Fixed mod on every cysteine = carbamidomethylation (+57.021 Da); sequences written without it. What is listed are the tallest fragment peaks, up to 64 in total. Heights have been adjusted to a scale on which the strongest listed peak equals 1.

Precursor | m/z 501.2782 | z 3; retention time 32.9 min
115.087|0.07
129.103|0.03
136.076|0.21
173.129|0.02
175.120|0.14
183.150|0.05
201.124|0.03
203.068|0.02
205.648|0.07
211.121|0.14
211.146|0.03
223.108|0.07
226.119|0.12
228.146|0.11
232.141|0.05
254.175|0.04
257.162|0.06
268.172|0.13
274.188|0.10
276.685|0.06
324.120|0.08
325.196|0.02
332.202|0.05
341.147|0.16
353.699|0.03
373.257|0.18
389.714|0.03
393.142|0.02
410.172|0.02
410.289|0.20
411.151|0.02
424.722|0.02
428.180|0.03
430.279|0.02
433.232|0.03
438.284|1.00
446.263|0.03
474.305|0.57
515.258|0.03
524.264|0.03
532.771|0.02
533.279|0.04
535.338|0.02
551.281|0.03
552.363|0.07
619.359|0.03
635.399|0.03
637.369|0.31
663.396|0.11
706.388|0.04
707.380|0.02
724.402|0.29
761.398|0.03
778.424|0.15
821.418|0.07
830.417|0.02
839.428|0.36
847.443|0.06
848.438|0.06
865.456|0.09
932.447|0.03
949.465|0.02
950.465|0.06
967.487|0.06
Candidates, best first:
* ARPLPQDSYTVVR (prob. 0.99)
Elemental formula: C66H108N20O20
Precursor mass error: +5.2 ppm
Intensity explained: 86%
Bond coverage: 11 of 12
From protein: NHS-like protein 2 (NHSL2, Q5HYW2)
Location: 913-925
Observed mass: 1500.813 Da
What each peak is: 136.076 = immonium Y, 173.129 = int TV-CO, 175.120 = y1, 183.150 = int PL-CO, 201.124 = int TV, 203.068 = int DS, 211.121 = b2-NH3, 211.146 = int PL, 226.119 = int PQ, 228.146 = b2, 257.162 = y2-NH3, 268.172 = b5²⁺, 274.188 = y2, 325.196 = b3, 332.202 = b6²⁺, 341.147 = int PQD, 353.699 = y6-H2O²⁺, 373.257 = y3, 389.714 = b7²⁺, 410.289 = a4, 424.722 = b8-NH3²⁺, 428.180 = int PQDS, 433.232 = b8²⁺, 438.284 = b4, 474.305 = y4, 524.264 = y9-NH3²⁺, 532.771 = y9²⁺, 535.338 = b5, 551.281 = int PLPQD, 619.359 = y5-H2O, 635.399 = a6, 637.369 = y5, 663.396 = b6, 706.388 = y6-H2O, 707.380 = y6-NH3, 724.402 = y6, 761.398 = b7-NH3, 778.424 = b7, 821.418 = y7-H2O, 839.428 = y7, 847.443 = b8-H2O, 865.456 = b8, 950.465 = y8-NH3, 967.487 = y8

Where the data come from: The specimen is from Homo sapiens. Fragmentation | HCD.